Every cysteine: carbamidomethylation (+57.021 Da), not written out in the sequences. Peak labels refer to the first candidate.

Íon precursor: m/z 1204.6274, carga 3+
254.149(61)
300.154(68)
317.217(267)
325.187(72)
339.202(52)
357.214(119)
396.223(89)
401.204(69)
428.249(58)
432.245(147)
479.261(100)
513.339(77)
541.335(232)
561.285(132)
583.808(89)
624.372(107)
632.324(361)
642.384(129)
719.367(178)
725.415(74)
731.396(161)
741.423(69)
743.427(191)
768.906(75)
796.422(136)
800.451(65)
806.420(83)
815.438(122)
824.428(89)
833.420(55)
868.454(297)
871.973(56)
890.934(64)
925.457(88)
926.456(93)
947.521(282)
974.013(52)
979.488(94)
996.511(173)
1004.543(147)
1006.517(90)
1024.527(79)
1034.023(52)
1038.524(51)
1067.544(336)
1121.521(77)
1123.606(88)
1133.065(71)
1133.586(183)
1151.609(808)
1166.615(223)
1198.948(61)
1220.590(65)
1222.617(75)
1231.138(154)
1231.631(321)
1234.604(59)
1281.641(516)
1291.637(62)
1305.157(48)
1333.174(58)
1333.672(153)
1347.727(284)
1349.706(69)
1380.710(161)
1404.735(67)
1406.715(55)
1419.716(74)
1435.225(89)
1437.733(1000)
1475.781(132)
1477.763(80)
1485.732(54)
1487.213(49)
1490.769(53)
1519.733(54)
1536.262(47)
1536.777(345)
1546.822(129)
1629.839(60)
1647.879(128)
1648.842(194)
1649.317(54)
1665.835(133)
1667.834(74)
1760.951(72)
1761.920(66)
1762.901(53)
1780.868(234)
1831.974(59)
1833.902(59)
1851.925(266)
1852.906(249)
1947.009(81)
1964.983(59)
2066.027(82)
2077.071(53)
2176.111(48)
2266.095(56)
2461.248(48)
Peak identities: 317.22 y3+ +LGK, 432.25 y4+ +D, 561.29 y5+ +E, 632.32 y6+ +A, 731.40 y7+ +V, 868.45 y8+ +H, 996.51 y9+ +Q, 1067.54 y10+ +A, 1166.62 y11+ +V, 583.81 y11++, 1281.64 y12+ +D, 1380.71 y13+ +V, 1437.73 y14+ +G, 719.37 y14++, 1536.78 y15+ +V, 768.91 y15++, 1665.84 y16+ +E, 833.42 y16++, 1780.87 y17+ +D, 890.93 y17++, 1851.93 y18+ +A, 926.46 y18++, 1964.98 y19+ +L, 2066.03 y20+ +T, 1133.07 y23++ +GAA, 2461.25 y25+ +PV, 1231.14 y25++, 1333.17 y27++ +GF, 1406.72 y28++ +F, 1435.23 y29++ +G, 1485.73 y30++ +T, 1536.26 y31++ +T, 357.21 b3+ +KLD, 428.25 b4+ +A, 541.34 b5+ +L, 642.38 b6+ +T, 743.43 b7+ +T, 800.45 b8+ +G, 947.52 b9+ +F, 1004.54 b10+ +G, 1151.61 b11+ +F, 1347.73 b13+ +PV, 1404.74 b14+ +G, 1475.78 b15+ +A, 1546.82 b16+ +A, 1647.88 b17+ +T, 824.43 b17++, 1760.95 b18+ +L, 1831.97 b19+ +A, 1947.01 b20+ +D, 974.01 b20++, 1038.52 b21++ +E, 1490.77 b30++, 979.49 y9-NH3+, 1419.72 y14-H2O+, 1648.84 y16-NH3+, 1833.90 y18-H2O+, 1024.53 y20-H2O++, 1222.62 y25-NH3++, 339.20 b3-H2O+, 624.37 b6-H2O+, 725.42 b7-H2O+, 1133.59 b11-H2O+, 1231.63 b12-NH3+, 1629.84 b17-H2O+, 815.44 b17-H2O++, 871.97 b18-H2O++, 513.34 a5+, 1123.61 a11+, 1198.95 p-NH3+++, 254.15 int(PVG), 300.15 int(LDA), 325.19 int(PVGA), 396.22 int(PVGAA), 401.20 int(DALT), 1333.67 y27++ 13C
First choice: KLDALTTGFGFPVGAATLADEVGVDVAQHVAEDLGK - 99%
Molecular formula: C161H255N41O53
Calculated monoisotopic mass: 3610.8519 Da
Bonds covered: 30 of 35
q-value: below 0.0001
Protein match: Trifunctional enzyme subunit alpha, mitochondrial (Hadha, Q8BMS1)
Protein positions: 570-605
Organism: Mus musculus
Precursor neutral mass: 3610.860 Da

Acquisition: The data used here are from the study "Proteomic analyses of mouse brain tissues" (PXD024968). Organism: Mus musculus. For digestion, trypsin was used. Fragmentation by HCD; spectra measured on Q Exactive HF.